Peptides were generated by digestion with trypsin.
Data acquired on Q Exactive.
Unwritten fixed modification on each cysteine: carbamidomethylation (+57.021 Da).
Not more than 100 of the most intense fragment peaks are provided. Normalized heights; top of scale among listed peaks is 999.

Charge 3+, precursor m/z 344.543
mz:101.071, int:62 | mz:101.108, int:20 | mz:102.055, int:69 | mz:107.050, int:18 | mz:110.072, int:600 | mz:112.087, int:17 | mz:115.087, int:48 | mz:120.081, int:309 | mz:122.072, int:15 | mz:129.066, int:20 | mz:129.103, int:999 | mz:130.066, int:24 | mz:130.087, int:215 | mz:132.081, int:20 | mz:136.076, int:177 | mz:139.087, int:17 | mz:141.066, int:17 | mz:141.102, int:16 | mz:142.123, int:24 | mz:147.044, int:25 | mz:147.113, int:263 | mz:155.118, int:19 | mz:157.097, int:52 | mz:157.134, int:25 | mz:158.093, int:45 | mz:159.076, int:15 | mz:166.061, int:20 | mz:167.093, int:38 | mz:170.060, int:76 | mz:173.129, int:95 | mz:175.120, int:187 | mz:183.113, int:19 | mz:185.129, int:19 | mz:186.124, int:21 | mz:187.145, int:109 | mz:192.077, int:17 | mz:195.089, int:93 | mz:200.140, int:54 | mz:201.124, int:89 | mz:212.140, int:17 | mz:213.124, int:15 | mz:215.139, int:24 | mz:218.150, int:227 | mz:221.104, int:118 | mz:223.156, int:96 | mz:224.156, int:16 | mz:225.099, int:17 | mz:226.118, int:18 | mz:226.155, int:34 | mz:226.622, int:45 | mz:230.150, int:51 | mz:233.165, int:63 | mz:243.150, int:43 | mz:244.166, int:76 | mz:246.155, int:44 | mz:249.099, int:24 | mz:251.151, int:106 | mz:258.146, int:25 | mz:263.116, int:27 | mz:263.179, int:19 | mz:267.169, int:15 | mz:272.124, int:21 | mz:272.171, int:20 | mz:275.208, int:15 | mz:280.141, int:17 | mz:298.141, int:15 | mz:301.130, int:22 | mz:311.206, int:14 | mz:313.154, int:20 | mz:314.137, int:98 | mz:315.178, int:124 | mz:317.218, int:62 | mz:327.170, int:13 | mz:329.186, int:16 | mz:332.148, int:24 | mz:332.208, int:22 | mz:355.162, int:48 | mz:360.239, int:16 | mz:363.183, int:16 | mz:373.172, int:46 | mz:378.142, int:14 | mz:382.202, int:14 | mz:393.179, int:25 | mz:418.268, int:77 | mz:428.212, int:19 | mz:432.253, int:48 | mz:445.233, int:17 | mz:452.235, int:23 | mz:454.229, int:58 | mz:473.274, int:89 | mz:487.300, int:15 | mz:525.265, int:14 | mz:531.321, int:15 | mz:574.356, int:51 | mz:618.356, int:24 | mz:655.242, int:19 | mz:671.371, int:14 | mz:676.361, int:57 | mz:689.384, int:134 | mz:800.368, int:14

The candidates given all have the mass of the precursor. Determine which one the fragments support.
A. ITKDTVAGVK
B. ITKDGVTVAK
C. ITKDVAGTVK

B: ITKDGVTVAK. Looking at matched b and y ions, we get 4 for A, 8 for B and 4 for C.

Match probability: 99%
What each peak is: 129.103 y1-H2O; 147.113 y1; 218.150 y2; 130.087 y1-NH3; 689.384 y7; 187.145 a2; 201.124 y2-NH3; 418.268 y4; 317.218 y3; 200.140 y2-H2O; 574.356 y6; 258.146 b5^2; 215.139 b2; 101.108 immonium K; 671.371 y7-H2O